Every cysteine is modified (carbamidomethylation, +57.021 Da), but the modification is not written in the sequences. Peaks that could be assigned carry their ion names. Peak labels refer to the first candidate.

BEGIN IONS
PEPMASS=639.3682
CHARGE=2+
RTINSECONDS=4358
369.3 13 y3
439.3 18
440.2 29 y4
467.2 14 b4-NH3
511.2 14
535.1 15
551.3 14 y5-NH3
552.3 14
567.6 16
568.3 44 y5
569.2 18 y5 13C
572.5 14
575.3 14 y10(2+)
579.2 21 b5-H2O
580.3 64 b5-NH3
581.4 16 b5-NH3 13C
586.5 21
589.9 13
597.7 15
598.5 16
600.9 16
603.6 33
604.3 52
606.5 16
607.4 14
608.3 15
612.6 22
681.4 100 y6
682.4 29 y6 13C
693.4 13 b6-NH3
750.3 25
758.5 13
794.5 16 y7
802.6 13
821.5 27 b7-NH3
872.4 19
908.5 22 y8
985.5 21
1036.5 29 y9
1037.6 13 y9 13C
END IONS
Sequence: QLQNIIQATSR(+6.02)
Reliability: firm
Modified residues: a heavy SILAC label on R11
Chemical formula: C47[13C]6H94N18O18
Measured neutral mass: 1276.722 Da
Order taken from the database: T9-R11

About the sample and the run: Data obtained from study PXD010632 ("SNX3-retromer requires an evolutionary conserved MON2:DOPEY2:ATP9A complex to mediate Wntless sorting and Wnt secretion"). Sample species: Homo sapiens. Sample conditions: strain: RPE-1; material: cell lysate; extract: GFP nanotrap immunoprecipitation; silac channels: GFP (light), GFP-SNX3 (medium), GFP-SNX12 (heavy). Protease: trypsin. Fragmentation: CID; instrument: LTQ Orbitrap Velos. Fragment tolerance: 0.5 m/z.